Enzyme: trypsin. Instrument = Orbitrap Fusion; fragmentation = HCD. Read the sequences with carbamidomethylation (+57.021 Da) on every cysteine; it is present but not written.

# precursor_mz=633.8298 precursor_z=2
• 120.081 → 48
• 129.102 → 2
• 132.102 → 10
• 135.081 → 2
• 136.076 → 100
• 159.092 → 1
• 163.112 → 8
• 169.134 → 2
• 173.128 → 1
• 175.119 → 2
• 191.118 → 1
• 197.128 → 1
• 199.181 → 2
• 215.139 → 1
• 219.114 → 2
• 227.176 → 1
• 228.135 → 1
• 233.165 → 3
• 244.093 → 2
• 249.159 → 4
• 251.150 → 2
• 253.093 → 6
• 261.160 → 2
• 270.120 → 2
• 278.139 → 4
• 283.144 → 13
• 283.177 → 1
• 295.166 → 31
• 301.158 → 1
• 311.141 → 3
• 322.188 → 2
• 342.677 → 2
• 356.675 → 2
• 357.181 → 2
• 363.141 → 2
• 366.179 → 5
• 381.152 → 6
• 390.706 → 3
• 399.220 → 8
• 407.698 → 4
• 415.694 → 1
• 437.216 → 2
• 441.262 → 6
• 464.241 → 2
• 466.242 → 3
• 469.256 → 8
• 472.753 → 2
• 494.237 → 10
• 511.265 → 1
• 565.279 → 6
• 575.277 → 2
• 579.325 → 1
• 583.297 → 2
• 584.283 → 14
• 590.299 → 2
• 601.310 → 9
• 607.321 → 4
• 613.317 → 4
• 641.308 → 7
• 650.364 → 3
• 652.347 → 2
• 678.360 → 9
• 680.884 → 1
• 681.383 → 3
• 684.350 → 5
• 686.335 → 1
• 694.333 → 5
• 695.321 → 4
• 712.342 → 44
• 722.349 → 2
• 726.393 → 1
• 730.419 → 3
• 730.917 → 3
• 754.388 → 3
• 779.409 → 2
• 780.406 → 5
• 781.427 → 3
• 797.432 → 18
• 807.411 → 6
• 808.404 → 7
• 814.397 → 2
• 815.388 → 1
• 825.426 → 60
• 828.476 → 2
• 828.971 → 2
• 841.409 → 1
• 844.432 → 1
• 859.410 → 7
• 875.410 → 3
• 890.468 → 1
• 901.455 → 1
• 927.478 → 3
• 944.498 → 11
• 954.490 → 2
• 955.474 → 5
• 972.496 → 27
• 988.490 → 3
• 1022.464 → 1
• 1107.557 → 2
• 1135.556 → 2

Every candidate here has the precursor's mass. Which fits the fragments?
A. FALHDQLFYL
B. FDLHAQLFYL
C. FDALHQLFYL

It is A, FALHDQLFYL.

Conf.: secure
Interpreted peaks: F immonium 120.08, y1 132.10, Y immonium 136.08, a2 191.12, b2 219.11, internal LF-CO 233.17, internal DQ 244.09, internal LH 251.15, internal HD 253.09, internal LF 261.16, internal FY-CO 283.14, y2 295.17, internal FY 311.14, internal ALH 322.19, b6^2 356.68, internal LHD 366.18, internal HDQ 381.15, internal ALHD 437.22, a4 441.26, b4 469.26, internal LHDQ 494.24, b5 584.28, a6 684.35, b6-H2O 694.33, b6-NH3 695.32, b6 712.34, a7 797.43, b7-H2O 807.41, b7-NH3 808.40, b7 825.43, a8 944.50, b8-H2O 954.49, b8-NH3 955.47, b8 972.50, a9 1107.56, b9 1135.56